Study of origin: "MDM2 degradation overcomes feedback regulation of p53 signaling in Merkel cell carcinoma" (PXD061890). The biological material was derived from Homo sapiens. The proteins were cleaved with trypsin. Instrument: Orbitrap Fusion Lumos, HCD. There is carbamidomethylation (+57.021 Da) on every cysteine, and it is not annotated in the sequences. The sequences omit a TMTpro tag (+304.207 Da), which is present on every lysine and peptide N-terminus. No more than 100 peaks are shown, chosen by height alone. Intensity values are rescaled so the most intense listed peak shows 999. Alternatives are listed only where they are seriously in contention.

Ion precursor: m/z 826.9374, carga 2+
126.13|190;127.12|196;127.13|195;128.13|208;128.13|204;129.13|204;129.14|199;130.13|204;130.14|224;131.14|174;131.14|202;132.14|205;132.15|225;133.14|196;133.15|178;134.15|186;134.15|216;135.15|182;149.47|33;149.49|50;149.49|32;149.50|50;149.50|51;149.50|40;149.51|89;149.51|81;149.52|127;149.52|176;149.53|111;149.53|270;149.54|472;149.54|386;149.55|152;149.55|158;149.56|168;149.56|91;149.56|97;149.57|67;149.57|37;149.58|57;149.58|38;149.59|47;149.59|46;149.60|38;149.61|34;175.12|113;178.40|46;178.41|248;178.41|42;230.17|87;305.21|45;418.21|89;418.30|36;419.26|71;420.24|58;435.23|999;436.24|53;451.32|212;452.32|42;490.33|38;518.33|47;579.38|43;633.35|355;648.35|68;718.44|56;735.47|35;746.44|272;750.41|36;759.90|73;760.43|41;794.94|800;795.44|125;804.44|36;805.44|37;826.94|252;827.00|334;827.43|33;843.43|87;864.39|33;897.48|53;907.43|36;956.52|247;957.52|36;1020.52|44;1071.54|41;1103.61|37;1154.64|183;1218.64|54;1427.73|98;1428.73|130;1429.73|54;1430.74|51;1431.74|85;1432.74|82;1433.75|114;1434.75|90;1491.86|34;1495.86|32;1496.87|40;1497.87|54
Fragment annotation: 175.12 -> y1 +R; 435.23 -> y3 +PY; 907.43 -> y7; 1020.52 -> y8 +I; 419.26 -> b1 +N; 518.33 -> b2 +V; 633.35 -> b3 +D; 746.44 -> b4 +I; 1103.61 -> b7 +PM(+15.99)L; 1218.64 -> b8 +D; 418.21 -> y3-NH3; 843.43 -> y7-CH4SO; 956.52 -> y8-CH4SO; 1071.54 -> y9-CH4SO; 1154.64 -> b8-CH4SO; 490.33 -> a2; 718.44 -> a4; 794.94 -> precursor-CH4SO(2+); 826.94 -> precursor(2+); 305.21 -> tag ion; 126.13 -> reporter; 127.12 -> reporter; 127.13 -> reporter; 128.13 -> reporter; 128.13 -> reporter; 129.13 -> reporter; 129.14 -> reporter; 130.13 -> reporter; 130.14 -> reporter; 131.14 -> reporter; 131.14 -> reporter; 132.14 -> reporter; 132.15 -> reporter; 133.14 -> reporter; 133.15 -> reporter; 134.15 -> reporter; 134.15 -> reporter; 135.15 -> reporter; 436.24 -> y3 isotope; 795.44 -> precursor-CH4SO(2+) isotope; 827.43 -> precursor(2+) isotope; 957.52 -> y8-CH4SO isotope
Best candidate: NVDIPM(+15.99)LDPYR (confident)
Mods: oxidation on M6
Monoisotopic mass: 1651.8564 Da
Mass error: +2.3 ppm
Explained intensity: 59%
Cleavages seen: 7 of 10
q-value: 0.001
Protein: A-kinase anchor protein 17A (AKAP17A, Q02040)
Residues whose order the peaks leave open: P5-L7, P9-Y10